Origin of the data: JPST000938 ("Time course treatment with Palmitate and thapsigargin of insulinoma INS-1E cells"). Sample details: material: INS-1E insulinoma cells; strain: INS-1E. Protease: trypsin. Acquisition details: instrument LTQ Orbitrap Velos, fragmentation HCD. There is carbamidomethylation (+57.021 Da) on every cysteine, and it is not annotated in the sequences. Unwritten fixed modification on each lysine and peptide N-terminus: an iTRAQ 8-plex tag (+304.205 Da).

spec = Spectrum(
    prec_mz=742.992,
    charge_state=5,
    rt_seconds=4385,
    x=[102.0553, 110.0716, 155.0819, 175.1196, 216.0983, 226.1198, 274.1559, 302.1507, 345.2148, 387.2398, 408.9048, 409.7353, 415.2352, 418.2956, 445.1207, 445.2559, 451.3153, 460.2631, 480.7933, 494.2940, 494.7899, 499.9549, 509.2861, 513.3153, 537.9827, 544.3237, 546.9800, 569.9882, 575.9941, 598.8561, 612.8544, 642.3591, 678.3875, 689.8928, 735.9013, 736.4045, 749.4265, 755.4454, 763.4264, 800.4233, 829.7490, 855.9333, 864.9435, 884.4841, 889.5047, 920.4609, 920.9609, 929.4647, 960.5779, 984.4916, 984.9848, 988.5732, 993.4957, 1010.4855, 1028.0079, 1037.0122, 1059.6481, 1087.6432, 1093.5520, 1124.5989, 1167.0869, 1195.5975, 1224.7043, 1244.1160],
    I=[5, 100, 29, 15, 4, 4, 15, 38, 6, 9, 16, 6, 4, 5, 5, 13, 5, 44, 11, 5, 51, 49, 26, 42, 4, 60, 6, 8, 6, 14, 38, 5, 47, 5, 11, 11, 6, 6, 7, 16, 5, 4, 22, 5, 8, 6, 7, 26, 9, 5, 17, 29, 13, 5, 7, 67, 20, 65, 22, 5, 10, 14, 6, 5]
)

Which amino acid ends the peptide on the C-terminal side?
Arginine [R].

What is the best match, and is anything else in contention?
LRDEAVVHPGFLSQEEEDTLTRELEPQLR - almost certain

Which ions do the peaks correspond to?
102.0553 (immonium E); 110.0716 (immonium H); 155.0819 (internal-PG); 175.1196 (y1); 216.0983 (internal-SQ); 226.1198 (internal-PQ); 302.1507 (internal-PGF); 345.2148 (b3 2+); 408.9048 (b8 3+); 409.7353 (b4 2+); 415.2352 (internal-PGFL); 418.2956 (b1); 445.2559 (b5 2+); 460.2631 (b10 3+); 494.7899 (b6 2+); 509.2861 (b11 3+); 513.3153 (y4); 544.3237 (b7 2+); 546.9800 (b12 3+); 575.9941 (b13 3+); 612.8544 (b8 2+); 642.3591 (y5); 678.3875 (y11 2+); 689.8928 (b10 2+); 735.9013 (y12 2+); 736.4045 (y12 2+ isotope); 755.4454 (y6); 763.4264 (b11 2+); 800.4233 (y13 2+); 829.7490 (y21 3+); 855.9333 (y14-H2O 2+); 864.9435 (y14 2+); 884.4841 (y7); 889.5047 (b5); 920.4609 (y15-H2O 2+); 920.9609 (y15-NH3 2+); 929.4647 (y15 2+); 960.5779 (a6); 984.4916 (y16-H2O 2+); 984.9848 (y16-NH3 2+); 988.5732 (b6); 993.4957 (y16 2+); 1028.0079 (y17-H2O 2+); 1037.0122 (y17 2+); 1059.6481 (a7); 1087.6432 (b7); 1093.5520 (y18 2+); 1124.5989 (y9-NH3); 1167.0869 (y19 2+); 1195.5975 (y20 2+); 1224.7043 (b8); 1244.1160 (y21 2+)

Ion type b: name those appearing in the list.
b1, b3, b4, b5, b6, b7, b8, b10, b11, b12 and b13.

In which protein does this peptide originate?
Alpha-ketoglutarate-dependent dioxygenase alkB homolog 7, mitochondrial (Alkbh7, M0R7T2, Rattus norvegicus), residues 29 to 57 (shared; other genes: 1).

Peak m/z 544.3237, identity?
What appears at m/z 544.3237 is b7 2+, namely the first 7 residues (LRDEAVV), charge 2+.

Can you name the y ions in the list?
y1, y4, y5, y6, y7, y11, y12, y13, y14, y15, y16, y17, y18, y19, y20 and y21.